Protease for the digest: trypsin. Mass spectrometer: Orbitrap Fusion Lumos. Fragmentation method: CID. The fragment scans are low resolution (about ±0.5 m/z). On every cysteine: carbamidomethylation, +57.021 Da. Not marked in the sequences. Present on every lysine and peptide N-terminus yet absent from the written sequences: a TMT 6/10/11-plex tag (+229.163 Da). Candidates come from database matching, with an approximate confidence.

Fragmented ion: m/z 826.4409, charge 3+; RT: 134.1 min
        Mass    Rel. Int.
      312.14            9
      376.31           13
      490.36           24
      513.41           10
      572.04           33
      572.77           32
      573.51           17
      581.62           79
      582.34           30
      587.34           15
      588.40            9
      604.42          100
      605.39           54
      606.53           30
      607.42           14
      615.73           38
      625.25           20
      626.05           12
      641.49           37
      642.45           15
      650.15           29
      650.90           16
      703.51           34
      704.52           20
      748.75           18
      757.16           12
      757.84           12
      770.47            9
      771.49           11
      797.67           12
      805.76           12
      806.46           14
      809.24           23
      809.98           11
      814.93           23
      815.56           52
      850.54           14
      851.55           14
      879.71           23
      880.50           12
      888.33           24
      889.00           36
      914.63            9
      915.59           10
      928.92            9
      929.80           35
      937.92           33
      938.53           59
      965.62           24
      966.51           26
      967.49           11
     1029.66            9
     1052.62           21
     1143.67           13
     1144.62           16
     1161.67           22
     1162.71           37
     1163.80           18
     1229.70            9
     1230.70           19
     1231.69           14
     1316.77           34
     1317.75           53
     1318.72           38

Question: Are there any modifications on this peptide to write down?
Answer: Nope.

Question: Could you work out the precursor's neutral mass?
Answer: First m/z − 1.00728, then × 3: 2476.301 Da.

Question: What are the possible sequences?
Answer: LGLQEGSNNSSPVDFVNNK (99%)

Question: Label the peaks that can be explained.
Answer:
y3 604.42
y8++ 581.62
b10++ 615.73
b4 641.49
b11 1316.77
y4 703.51
b9++ 572.04
b16++ 937.92
b15++ 888.33
y2 490.36
y6 965.62
y8 1161.67
y9++ 625.25
y4 iso1 704.52
y9-H2O 1230.70
b4 iso1 642.45
y5 850.54
y9-H2O iso1 1231.69
y8-H2O 1143.67
y1 376.31
b13++ 757.16
b3 513.41
b5 770.47
b7 914.63
b10 1229.70

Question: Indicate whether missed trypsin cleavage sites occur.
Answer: It has none.

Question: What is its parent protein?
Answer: Sperm-associated antigen 5 (SPAG5, Q96R06), residues 56 to 74.

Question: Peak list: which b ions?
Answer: b3, b4, b5, b7, b9, b10, b11, b13, b15 and b16.

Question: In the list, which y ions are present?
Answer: y1, y2, y3, y4, y5, y6, y8 and y9.